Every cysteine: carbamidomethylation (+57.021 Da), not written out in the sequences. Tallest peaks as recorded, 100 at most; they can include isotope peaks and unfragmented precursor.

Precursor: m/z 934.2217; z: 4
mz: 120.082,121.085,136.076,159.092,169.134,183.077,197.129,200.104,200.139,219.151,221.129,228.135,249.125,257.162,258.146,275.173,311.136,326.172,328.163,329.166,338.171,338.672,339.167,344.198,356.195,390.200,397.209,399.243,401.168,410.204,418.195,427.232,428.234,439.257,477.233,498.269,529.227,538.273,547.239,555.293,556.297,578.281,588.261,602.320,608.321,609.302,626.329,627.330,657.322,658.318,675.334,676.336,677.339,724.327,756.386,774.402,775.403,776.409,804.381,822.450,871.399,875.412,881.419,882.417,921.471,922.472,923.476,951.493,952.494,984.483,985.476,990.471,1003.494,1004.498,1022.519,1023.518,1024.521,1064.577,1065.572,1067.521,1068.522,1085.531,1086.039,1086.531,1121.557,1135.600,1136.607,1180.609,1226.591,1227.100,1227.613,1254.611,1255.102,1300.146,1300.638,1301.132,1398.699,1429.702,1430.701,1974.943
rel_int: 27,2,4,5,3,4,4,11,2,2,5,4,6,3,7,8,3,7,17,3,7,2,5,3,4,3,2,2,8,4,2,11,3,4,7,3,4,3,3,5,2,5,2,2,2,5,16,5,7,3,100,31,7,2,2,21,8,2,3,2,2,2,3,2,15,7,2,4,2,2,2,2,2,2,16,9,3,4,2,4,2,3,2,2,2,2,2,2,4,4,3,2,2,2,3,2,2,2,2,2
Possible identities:
#1 AQQVQAPVELYSDWLSVGHVDEFLTFVPTSDQK (prob. 99%)
Mods: none
Mass error: +7.1 ppm
Bond coverage: 20 of 32
Protein: Protein-arginine deiminase type-1 (PADI1, Q9ULC6)
Position in protein: 454-486
Fragment ions: 675.334 is y6 | 676.336 is y6 isotope | 120.082 is imm. F | 774.402 is y7 | 328.163 is b3 | 1022.519 is y9 | 626.329 is b6 | 921.471 is y8 | 200.104 is b2 | 427.232 is b4 | 1023.518 is y9 isotope | 401.168 is internal PTSD | 275.173 is y2 | 775.403 is y7 isotope | 338.171 is y6^2 | 677.339 is y6 2nd isotope | 922.472 is y8 isotope | 258.146 is y2-NH3 | 477.233 is y4 | 326.172 is internal PVE | 657.322 is y6-H2O | 249.125 is internal TF | 609.302 is b6-NH3 | 555.293 is b5 | 159.092 is imm. W | 627.330 is b6 isotope | 221.129 is internal TF-CO | 578.281 is y5 | 136.076 is imm. Y | 439.257 is internal PVEL | 356.195 is internal QQV | 410.204 is b4-NH3 | 951.493 is b9 | 197.129 is internal PV | 1226.591 is b22^2 | 228.135 is internal QV | 529.227 is internal PTSDQ | 1064.577 is b10 | 1227.100 is b22^2 isotope | 183.077 is b2-NH3 | 344.198 is internal FVP | 257.162 is y2-H2O | 169.134 is internal PV-CO | 311.136 is b3-NH3 | 428.234 is b4 isotope | 329.166 is b3 isotope | 1024.521 is y9 2nd isotope | 390.200 is y3 | 338.672 is y6^2 isotope | 200.139 is internal QV-CO | 1135.600 is y10 | 776.409 is y7 2nd isotope | 952.494 is b9 isotope | 1003.494 is y18^2 | 1065.572 is b10 isotope | 397.209 is internal APVE | 923.476 is y8 2nd isotope | 608.321 is b6-H2O | 822.450 is b8 | 602.320 is internal PVELY | 1136.607 is y10 isotope | 556.297 is b5 isotope | 121.085 is imm. F isotope | 1429.702 is b13 | 1430.701 is b13 isotope | 756.386 is y7-H2O

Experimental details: The sample was prepared from Homo sapiens. The protease here was trypsin. Frag. method: HCD.